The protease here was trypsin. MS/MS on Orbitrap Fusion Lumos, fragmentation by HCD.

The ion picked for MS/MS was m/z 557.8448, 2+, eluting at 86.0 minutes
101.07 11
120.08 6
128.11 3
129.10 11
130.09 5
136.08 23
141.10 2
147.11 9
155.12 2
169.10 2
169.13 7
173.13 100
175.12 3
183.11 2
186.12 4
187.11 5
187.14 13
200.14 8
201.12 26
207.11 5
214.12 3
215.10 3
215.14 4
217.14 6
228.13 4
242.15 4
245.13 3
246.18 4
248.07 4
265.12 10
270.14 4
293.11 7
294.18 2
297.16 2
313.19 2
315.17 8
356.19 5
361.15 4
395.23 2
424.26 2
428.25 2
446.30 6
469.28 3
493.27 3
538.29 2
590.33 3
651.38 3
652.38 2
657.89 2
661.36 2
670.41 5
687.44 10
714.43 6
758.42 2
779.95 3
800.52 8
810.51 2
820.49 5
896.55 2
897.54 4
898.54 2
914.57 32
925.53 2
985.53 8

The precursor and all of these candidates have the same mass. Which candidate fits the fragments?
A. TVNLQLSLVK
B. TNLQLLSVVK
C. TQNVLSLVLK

Answer: A, TVNLQLSLVK. b and y ions matched to peaks: 9 for A, 2 for B and 1 for C.

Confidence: secure, 99%
Marked peaks: 173.13 is a2, 914.57 is y8, 201.12 is b2, 101.07 is immonium Q, 129.10 is y1-H2O, 687.44 is y6, 147.11 is y1, 315.17 is b3, 800.52 is y7, 200.14 is int(NL-CO), 446.30 is y4, 356.19 is int(NLQ), 130.09 is y1-NH3, 670.41 is y6-NH3, 186.12 is int(VN-CO), 242.15 is int(LQ), 246.18 is y2, 228.13 is int(NL), 897.54 is y8-NH3, 214.12 is int(VN), 469.28 is int(NLQL), 651.38 is b6-H2O, 538.29 is b5-H2O, 183.11 is b2-H2O, 297.16 is b3-H2O, 896.55 is y8-H2O, 428.25 is b4